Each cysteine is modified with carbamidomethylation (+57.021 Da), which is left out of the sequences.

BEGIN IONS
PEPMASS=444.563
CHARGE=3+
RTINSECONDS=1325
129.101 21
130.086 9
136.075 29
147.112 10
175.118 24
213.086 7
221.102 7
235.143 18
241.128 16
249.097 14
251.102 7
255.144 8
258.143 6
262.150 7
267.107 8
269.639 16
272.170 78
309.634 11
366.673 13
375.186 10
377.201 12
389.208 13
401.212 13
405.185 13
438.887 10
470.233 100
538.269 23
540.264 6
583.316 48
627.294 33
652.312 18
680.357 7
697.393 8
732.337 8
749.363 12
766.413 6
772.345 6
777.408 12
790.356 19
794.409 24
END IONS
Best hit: TRPDLPNHEPR
Estimated confidence: confident, 99%
Modified residues: none | Intensity explained: 64% | Backbone bonds with an ion: 7 of 10 | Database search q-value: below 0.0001 | Neutral mass: 1330.667 Da
Fragment assignments: 470.233 -> b4, 272.170 -> y2, 583.316 -> b5, 175.118 -> y1, 794.409 -> b7, 538.269 -> y4, 652.312 -> y5, 269.639 -> y4²⁺, 241.128 -> b2-NH3, 249.097 -> internal HE-H2O, 401.212 -> y3, 366.673 -> y6-NH3²⁺, 749.363 -> y6, 438.887 -> precursor-NH3³⁺, 375.186 -> y6²⁺, 732.337 -> y6-NH3, 255.144 -> y2-NH3, 267.107 -> internal HE, 213.086 -> internal PD, 766.413 -> a7

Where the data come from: Digestion: trypsin. Fragmentation: HCD; instrument: Orbitrap Fusion Lumos.